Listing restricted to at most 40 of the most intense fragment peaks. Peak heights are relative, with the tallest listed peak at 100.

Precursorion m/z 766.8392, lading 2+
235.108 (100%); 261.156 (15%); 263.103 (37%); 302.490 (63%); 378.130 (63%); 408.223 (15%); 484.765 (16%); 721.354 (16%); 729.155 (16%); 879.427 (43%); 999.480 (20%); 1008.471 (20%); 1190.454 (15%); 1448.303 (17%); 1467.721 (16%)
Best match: DFDFESANAQFNK 0.99
PTMs: none; Error: +3.9 ppm; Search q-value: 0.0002; Source protein: Protein LSM14 homolog A (LSM14A, Q8ND56); Protein positions: 295-307; Observed mass: 1531.664 Da
Ion assignments:
y2: 261.156
y3: 408.223
y6: 721.354
y8: 879.427
y9: 1008.471
b2: 263.103
b3: 378.130
a2: 235.108

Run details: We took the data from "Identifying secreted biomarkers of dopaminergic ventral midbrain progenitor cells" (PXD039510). The sample was taken from Homo sapiens. Sample details: method: label-free LC-MS/MS, Q Exactive HF-X. Protein digestion was performed with trypsin. The spectra were recorded with HCD fragmentation.